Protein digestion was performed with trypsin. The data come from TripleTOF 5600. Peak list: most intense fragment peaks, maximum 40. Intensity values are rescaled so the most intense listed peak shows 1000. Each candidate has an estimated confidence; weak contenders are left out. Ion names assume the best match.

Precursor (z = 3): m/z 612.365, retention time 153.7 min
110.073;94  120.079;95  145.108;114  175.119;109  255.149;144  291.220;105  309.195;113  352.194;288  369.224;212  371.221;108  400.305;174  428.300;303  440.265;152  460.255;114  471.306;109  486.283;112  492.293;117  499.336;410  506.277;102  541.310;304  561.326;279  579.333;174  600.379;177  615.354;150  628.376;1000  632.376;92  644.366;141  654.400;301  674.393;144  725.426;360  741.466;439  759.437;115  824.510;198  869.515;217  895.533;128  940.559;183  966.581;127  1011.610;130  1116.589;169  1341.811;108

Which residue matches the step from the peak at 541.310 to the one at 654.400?
Measured gap 113.090 versus residue mass 113.084: a match to leucine or isoleucine (L/I).

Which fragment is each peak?
628.376: b5, 741.466: b6, 499.336: b4, 725.426: y7, 541.310: y5, 428.300: b3, 654.400: y6, 352.194: y3-NH3, 869.515: b7, 369.224: y3, 824.510: y8, 940.559: b8, 400.305: a3, 440.265: y4, 255.149: y2-NH3, 1011.610: b9, 895.533: y9, 966.581: y10, 145.108: whole tag, 175.119: y1

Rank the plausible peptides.
[iTRAQ4plex]-LGLAELQAAVALTAPPR (confidence 99%)

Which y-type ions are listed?
y1, y3, y4, y5, y6, y7, y8, y9 and y10.

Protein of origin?
Indole-3-glycerol phosphate synthase (trpC, B5ERI2), residues 23 to 39.

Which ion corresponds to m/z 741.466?
The ion b6 gives the peak at m/z 741.466; it corresponds to the first 6 residues (LGLAEL), charge 1+.

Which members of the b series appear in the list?
b3, b4, b5, b6, b7, b8 and b9.